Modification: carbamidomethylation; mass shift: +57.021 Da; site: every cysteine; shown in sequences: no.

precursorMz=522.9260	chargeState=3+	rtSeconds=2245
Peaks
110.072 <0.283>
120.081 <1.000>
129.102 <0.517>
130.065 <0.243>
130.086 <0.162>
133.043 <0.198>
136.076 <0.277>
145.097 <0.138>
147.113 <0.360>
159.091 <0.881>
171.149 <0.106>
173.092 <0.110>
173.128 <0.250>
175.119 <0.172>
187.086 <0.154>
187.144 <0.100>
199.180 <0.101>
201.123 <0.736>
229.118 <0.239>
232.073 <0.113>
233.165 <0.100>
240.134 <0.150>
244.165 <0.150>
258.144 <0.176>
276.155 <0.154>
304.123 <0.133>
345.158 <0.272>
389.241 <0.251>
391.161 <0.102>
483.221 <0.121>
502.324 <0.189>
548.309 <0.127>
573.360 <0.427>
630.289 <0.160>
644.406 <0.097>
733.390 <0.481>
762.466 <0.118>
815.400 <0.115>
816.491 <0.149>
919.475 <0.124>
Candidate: EKNEFWCALLEK
How sure: very high
Modified residues: only the fixed ones
Formula: C71H107N17O21S
Monoisotopic mass: 1565.7548 Da
Precursor error: +0.9 ppm
Intensity explained: 60%
Neutral mass: 1565.756 Da
Order not shown by the fragments: E1-K2, N3-F5
What each peak is: y1 (147.11); y2 (276.16); y3 (389.24); y4 (502.32); y5 (573.36); y6 (733.39); y7 (919.48); b2 (258.14); y1-H2O (129.10); y1-NH3 (130.09); b2-H2O (240.13); b4-H2O (483.22); b5-H2O (630.29); int(CA) (232.07); int(CAL) (345.16); int(NEF) (391.16); imm. F (120.08); imm. C(cam) (133.04); imm. W (159.09)

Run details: The analysed material came from Pocillopora acuta. The sample: material: whole larvae (pool of 10); time: stage 4 settler. Proteolytic enzyme: trypsin. Instrument used: Q Exactive HF. Fragmentation used: HCD.